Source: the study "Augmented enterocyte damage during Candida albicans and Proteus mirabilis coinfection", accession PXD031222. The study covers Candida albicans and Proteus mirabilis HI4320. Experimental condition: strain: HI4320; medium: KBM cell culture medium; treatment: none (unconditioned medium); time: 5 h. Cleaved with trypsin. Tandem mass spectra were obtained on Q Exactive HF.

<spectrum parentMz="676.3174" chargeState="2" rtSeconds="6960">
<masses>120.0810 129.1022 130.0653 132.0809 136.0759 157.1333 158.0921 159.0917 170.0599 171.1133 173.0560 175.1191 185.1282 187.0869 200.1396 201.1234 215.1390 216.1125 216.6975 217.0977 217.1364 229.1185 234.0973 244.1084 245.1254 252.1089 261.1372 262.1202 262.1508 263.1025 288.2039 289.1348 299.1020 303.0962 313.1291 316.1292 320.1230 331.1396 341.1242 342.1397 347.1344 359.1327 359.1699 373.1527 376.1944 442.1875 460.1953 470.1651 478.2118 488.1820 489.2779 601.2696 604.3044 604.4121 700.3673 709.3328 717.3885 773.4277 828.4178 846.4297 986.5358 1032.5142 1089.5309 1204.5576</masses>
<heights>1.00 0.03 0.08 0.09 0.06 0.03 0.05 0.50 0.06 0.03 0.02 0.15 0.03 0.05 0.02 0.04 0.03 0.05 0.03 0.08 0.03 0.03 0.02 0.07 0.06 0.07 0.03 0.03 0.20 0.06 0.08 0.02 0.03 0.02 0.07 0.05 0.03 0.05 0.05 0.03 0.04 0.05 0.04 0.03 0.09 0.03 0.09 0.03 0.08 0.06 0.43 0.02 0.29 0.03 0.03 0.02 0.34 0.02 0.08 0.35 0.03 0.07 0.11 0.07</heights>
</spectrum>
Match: FN[Deamidated]GWELDINSR, secure
Mods: deamidation on N2 | Molecular formula: C60H86N16O20 | Bond coverage: 10 of 10 | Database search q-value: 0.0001 | Source protein: Aerobic respiration control protein ArcA (arcA, B4EY55) | Protein positions: 139-149 | Observed mass: 1350.620 Da | Order taken from the database: none
Peak identities: 175.1191 [y(1) +R]; 262.1508 [y(2) +S]; 376.1944 [y(3) +N]; 489.2779 [y(4) +I]; 604.3044 [y(5) +D]; 717.3885 [y(6) +L]; 846.4297 [y(7) +E]; 1032.5142 [y(8) +W]; 1089.5309 [y(9) +G]; 1204.5576 [y(10) +N[Deamidated]]; 263.1025 [b(2) +FN[Deamidated]]; 320.1230 [b(3) +G]; 158.0921 [y(1)-NH3]; 245.1254 [y(2)-NH3]; 359.1699 [y(3)-NH3]; 700.3673 [y(6)-NH3]; 828.4178 [y(7)-H2O]; 303.0962 [b(3)-NH3]; 173.0560 [internal N[Deamidated]G]; 201.1234 [internal LD-CO]; 216.1125 [internal GW-CO]; 229.1185 [internal LD]; 244.1084 [internal GW]; 316.1292 [internal WE]; 359.1327 [internal N[Deamidated]GW]; 373.1527 [internal GWE]; 120.0810 [Imm-F]; 159.0917 [Imm-W]